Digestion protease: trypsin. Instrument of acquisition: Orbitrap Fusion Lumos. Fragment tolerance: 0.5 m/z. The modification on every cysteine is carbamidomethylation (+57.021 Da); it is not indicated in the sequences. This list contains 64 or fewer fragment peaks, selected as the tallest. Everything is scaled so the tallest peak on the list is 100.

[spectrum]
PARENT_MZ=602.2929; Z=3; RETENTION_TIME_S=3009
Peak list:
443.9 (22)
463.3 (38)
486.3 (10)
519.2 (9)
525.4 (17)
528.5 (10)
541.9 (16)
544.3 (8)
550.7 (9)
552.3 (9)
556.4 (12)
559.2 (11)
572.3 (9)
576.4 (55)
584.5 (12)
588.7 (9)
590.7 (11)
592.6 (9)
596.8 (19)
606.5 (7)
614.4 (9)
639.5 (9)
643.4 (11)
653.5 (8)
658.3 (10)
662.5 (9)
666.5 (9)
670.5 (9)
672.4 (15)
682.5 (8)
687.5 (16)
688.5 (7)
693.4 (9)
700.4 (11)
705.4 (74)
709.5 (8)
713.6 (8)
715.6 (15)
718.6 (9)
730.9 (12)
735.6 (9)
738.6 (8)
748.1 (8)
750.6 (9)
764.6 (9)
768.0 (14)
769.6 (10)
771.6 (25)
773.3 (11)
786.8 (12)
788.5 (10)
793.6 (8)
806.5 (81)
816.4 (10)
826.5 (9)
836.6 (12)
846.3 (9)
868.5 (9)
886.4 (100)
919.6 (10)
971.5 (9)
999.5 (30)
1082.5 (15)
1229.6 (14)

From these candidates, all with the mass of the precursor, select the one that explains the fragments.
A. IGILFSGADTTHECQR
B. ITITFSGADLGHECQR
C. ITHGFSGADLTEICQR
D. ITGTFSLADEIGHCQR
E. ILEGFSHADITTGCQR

The answer is C, ITHGFSGADLTEICQR.

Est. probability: 99%
Ion assignments: 886.4: b9; 806.5: y6; 705.4: y5; 576.4: y4; 463.3: y3; 999.5: b10; 443.9: b9++; 541.9: b11-H2O++; 1229.6: b12; 556.4: b5; 700.4: b7; 643.4: b6; 919.6: y7; 550.7: b11++; 544.3: y9-H2O++; 606.5: b12-H2O++